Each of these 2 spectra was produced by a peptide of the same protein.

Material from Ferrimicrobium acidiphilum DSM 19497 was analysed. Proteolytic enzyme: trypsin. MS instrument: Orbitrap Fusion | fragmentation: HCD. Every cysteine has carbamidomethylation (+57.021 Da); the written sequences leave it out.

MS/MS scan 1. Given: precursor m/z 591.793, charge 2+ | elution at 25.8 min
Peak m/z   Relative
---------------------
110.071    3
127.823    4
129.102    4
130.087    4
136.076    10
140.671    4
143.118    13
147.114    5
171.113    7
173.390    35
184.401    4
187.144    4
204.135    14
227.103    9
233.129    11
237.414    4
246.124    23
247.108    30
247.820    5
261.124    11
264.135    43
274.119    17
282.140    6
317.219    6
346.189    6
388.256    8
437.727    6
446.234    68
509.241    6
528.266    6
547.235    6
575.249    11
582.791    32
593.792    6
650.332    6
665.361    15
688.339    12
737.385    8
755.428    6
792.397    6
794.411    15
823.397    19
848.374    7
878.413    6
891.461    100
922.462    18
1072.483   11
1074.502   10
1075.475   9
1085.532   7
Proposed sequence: QYPENYALGK
Probability: 99%
Next best: nothing close
Annotation: y8 at 891.461; y8^2+ at 446.234; a2 at 264.135; parent-H2O^2+ at 582.791; b2-H2O at 274.119; y6 at 665.361; y7 at 794.411; y2 at 204.135; LG-CO internal at 143.118; PENYA internal at 575.249; YP internal at 261.124; YP-CO internal at 233.129; imm Y at 136.076; PE internal at 227.103; y4 at 388.256; LG internal at 171.113; y3 at 317.219; y8-NH3^2+ at 437.727; y1 at 147.114; y1-H2O at 129.102; y1-NH3 at 130.087

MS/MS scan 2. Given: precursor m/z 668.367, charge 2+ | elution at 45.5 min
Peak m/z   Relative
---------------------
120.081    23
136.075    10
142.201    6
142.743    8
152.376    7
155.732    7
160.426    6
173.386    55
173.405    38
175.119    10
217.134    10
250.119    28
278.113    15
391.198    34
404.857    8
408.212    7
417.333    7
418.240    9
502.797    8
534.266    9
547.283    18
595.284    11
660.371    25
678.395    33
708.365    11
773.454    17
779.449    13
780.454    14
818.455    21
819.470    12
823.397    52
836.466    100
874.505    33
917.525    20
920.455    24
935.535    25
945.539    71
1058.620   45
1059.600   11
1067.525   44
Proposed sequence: NYLATLLEGSVR
Probability: 99%
Next best: nothing close
Annotation: y9 at 945.539; y10 at 1058.620; b3 at 391.198; y8 at 874.505; a2 at 250.119; y6 at 660.371; y5 at 547.283; y7 at 773.454; b2 at 278.113; imm Y at 136.075; y1 at 175.119; y4 at 418.240
Probably co-isolated: DSGVHVLDPFVGTGSFIVR/3 at m/z 668.02, with b6 at 595.284; y6 at 678.395; b7 at 708.365; b8 at 823.397; y8 at 836.466; b9 at 920.455; y9 at 935.535; b10 at 1067.525

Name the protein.
UDP-N-acetylmuramoyl-tripeptide--D-alanyl-D-alanine ligase (murF, A0A0D8FU40).

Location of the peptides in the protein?
NYLATLLEGSVR (195-206), QYPENYALGK (447-456).

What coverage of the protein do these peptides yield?
Together they cover 22 out of 529 residues (4%).